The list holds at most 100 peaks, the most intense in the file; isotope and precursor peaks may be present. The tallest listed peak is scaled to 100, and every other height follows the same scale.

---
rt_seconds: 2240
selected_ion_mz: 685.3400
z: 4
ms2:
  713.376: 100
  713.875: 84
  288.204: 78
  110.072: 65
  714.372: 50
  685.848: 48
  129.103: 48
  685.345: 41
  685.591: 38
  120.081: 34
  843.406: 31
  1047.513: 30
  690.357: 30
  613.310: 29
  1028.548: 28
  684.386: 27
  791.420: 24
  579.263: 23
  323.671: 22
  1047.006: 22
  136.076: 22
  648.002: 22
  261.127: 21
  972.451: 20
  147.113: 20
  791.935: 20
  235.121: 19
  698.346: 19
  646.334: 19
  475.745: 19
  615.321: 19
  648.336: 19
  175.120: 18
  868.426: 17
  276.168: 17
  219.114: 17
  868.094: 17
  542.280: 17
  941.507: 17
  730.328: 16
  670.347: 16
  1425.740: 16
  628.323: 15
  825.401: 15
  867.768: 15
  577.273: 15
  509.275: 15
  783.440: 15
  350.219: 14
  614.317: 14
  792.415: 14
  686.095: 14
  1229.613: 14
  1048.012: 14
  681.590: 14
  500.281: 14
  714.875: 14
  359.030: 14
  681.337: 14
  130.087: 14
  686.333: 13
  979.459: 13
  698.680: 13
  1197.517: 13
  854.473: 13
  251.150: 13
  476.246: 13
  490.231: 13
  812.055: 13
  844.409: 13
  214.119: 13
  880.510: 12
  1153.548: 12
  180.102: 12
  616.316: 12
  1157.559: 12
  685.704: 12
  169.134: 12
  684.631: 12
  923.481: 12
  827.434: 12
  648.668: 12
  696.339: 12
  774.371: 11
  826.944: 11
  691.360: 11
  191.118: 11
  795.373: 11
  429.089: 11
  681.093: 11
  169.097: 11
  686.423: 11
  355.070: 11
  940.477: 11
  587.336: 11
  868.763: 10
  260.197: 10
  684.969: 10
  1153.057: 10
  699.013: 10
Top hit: RQEQATEENAGVPVGPHLSLAYEDK
Match confidence: very likely
Other contenders: none
Calculated mass: 2737.3307 Da; Mass error: +0.1 ppm; Bond coverage: 10 of 24; Protein match: Paired amphipathic helix protein Sin3a (SIN3A, Q96ST3); Organism: Homo sapiens; Residues the ladder does not order: R1-Q4, T6-E7, G11-V12, P13-V14, G15-L18, S19-D24
Annotated peaks: 110.072 is immonium H, 129.103 is y1-H2O, 130.087 is y1-NH3, 136.076 is immonium Y, 147.113 is y1, 542.280 is b4, 579.263 is b10 2+, 613.310 is b5, 614.317 is b5 13C, 615.321 is y11 2+, 681.093 is precursor-NH3 4+, 685.345 is precursor 4+, 685.591 is precursor 4+ 13C, 685.848 is precursor 4+ 13C2, 686.095 is precursor 4+ 13C3, 696.339 is b6-H2O, 713.376 is y13 2+, 713.875 is y13 2+ 13C, 714.372 is y13 2+ 13C2, 714.875 is y13 2+ 13C3, 791.420 is y15 2+, 825.401 is y7, 826.944 is y16 2+, 843.406 is b7, 844.409 is b7 13C, 972.451 is b8, 1197.517 is b11-NH3, 1229.613 is y11, 1425.740 is y13

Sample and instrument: The material is from Homo sapiens. The peptide ions were fragmented by HCD.